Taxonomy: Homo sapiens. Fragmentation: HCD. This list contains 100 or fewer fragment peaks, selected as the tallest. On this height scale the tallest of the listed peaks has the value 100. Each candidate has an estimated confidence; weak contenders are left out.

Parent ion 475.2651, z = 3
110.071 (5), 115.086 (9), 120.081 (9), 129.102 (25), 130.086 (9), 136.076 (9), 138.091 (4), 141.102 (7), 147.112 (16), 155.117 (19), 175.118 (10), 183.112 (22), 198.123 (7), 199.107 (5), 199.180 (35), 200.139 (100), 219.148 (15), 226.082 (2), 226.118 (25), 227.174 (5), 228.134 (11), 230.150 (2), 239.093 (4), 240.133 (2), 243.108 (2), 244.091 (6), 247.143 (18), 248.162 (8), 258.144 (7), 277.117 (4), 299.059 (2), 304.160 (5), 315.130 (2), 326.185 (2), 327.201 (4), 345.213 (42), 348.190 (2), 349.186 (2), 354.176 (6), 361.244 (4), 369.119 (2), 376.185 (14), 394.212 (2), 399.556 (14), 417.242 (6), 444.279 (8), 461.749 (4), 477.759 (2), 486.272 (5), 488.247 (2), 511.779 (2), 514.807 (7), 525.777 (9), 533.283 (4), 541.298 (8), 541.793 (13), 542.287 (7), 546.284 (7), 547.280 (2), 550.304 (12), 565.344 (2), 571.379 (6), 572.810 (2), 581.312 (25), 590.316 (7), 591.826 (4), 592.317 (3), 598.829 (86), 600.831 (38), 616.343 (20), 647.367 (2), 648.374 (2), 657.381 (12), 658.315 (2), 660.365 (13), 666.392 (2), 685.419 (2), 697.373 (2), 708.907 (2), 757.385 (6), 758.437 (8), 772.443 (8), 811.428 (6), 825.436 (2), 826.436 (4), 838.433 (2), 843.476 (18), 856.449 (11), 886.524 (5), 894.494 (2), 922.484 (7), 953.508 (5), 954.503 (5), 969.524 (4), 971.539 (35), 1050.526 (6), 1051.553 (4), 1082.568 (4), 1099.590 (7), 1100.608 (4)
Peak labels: 147.112 = y_1 +K | 138.091 = y_2++ +Q | 616.343 = y_5 +PPF | 772.443 = y_6 +R | 843.476 = y_7 +A | 971.539 = y_8 +Q | 486.272 = y_8++ | 1099.590 = y_9 +Q | 550.304 = y_9++ | 598.829 = y_10++ +P | 399.556 = y_10+++ | 228.134 = b_2 +NL | 129.102 = y_1-H2O | 130.086 = y_1-NH3 | 258.144 = y_2-NH3 | 954.503 = y_8-NH3 | 477.759 = y_8-NH3++ | 1082.568 = y_9-NH3 | 541.793 = y_9-NH3++ | 590.316 = y_10-NH3++ | 200.139 = a_2 | 198.123 = internal PQ-CO | 226.118 = internal PQ | 354.176 = internal PQQ | 581.312 = internal PQQAR | 120.081 = immonium F
First choice: NLPQQARPPFQK, probability 99%
Mods: none; Molecular formula: C64H102N20O17; Intensity explained: 49%; Taxon: Homo sapiens; Stretches of unproven order: N1-L2, P8-F10